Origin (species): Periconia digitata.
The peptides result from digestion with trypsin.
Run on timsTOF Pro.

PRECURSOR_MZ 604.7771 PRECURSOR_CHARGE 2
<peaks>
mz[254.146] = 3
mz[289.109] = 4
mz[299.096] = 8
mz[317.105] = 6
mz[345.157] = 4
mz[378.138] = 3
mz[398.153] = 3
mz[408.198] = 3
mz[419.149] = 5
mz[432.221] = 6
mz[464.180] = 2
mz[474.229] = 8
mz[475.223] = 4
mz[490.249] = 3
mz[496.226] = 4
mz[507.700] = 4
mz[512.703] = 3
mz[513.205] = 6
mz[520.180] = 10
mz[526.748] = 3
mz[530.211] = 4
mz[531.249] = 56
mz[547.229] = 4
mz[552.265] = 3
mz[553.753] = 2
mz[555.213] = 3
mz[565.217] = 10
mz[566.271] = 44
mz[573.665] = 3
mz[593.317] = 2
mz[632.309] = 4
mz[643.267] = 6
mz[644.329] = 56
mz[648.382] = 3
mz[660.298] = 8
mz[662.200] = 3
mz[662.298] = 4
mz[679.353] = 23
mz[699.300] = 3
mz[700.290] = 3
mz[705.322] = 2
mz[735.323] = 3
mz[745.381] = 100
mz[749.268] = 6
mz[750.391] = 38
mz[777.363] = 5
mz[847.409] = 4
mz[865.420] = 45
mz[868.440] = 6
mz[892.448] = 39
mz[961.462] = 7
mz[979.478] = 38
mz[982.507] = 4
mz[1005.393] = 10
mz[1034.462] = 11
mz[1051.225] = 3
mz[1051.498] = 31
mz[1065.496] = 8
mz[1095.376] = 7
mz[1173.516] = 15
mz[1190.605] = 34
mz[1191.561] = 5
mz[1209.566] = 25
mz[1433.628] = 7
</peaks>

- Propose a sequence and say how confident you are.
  {"DNSFTLGPSDR": 0.99}

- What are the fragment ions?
  a3 289.11
b3-H2O 299.10
b3 317.11
b4 464.18
y4 474.23
y9^2 490.25
y5 531.25
b5 565.22
y6 644.33
b6-H2O 660.30
b7 735.32
y7 745.38
y8 892.45
y9-H2O 961.46
y9 979.48
b10 1034.46